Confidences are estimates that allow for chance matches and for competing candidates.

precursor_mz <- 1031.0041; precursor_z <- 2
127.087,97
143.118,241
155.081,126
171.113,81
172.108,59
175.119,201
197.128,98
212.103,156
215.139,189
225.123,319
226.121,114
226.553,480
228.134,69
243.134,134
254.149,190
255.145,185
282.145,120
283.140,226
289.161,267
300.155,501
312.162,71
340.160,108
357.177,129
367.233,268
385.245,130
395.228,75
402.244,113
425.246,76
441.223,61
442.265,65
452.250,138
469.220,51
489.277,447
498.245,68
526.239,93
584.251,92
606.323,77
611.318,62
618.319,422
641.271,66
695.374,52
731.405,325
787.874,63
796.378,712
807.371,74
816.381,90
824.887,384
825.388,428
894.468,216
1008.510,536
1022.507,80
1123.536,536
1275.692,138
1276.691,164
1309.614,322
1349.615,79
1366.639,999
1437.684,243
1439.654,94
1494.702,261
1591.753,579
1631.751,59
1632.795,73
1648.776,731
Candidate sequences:
1. ELGIGPGAGWDNYIESINR [0.99]
Modified residues: none
Precursor mass error: -1.3 ppm
Cleavages seen: 17 of 18
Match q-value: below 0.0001
Protein: ABC-type dipeptide transport system, periplasmic component (Ferpe_0409, H9UAK6)
Residues: 117-135
Taxon: Fervidobacterium pennivorans
Measured neutral mass: 2059.994 Da
Residues whose order the peaks leave open: E1-L2
Peak labels:
ion	m/z
int. GP-CO	127.087
int. LG-CO	143.118
int. GP	155.081
int. LG	171.113
y1	175.119
int. GPG	212.103
a2	215.139
b2-H2O	225.123
int. IN	228.134
b2	243.134
b3-H2O	282.145
int. GPGA	283.140
y2	289.161
b3	300.155
b4-H2O	395.228
y3	402.244
b5-H2O	452.250
int. PGAGW	469.220
y4	489.277
b7-H2O	606.323
y5	618.319
b8	695.374
y6	731.405
y14^2	796.378
y15-NH3^2	816.381
y15^2	824.887
y15^2+i	825.388
y7	894.468
y8	1008.510
y9	1123.536
y10	1309.614
y11-NH3	1349.615
y11	1366.639
y12	1437.684
y13	1494.702
y14	1591.753
y15-NH3	1631.751
y15	1648.776

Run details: This sample is of Fervidobacterium pennivorans DSM 9078 origin. Enzyme used for proteolysis: trypsin. The peptides were measured on Orbitrap Exploris 480.